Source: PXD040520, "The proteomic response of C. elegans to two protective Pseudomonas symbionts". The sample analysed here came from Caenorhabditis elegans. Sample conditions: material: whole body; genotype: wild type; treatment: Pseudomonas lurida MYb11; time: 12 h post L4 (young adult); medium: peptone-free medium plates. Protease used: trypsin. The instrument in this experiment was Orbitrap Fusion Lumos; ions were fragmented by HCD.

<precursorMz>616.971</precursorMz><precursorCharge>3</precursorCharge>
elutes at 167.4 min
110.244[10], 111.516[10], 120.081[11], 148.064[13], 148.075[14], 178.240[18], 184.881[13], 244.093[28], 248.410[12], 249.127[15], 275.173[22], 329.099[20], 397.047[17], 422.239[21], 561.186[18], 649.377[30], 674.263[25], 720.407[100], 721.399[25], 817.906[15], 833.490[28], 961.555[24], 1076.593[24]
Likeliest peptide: DSDNELVDQIANLFQK
Match probability: 99%
Competing matches: n/a
Formula: C79H125N21O30
Calculated monoisotopic mass: 1847.8901 Da
Explained intensity: 64%
Backbone bonds with an ion: 9 of 15
Observed mass: 1847.891 Da
Residues the ladder does not order: D1-E5, N12-L13, Q15-K16
Peak assignments: 720.407 -> y6, 649.377 -> y5, 244.093 -> NE internal, 833.490 -> y7, 674.263 -> b6, 1076.593 -> y9, 961.555 -> y8, 275.173 -> y2, 422.239 -> y3, 561.186 -> b5, 120.081 -> imm F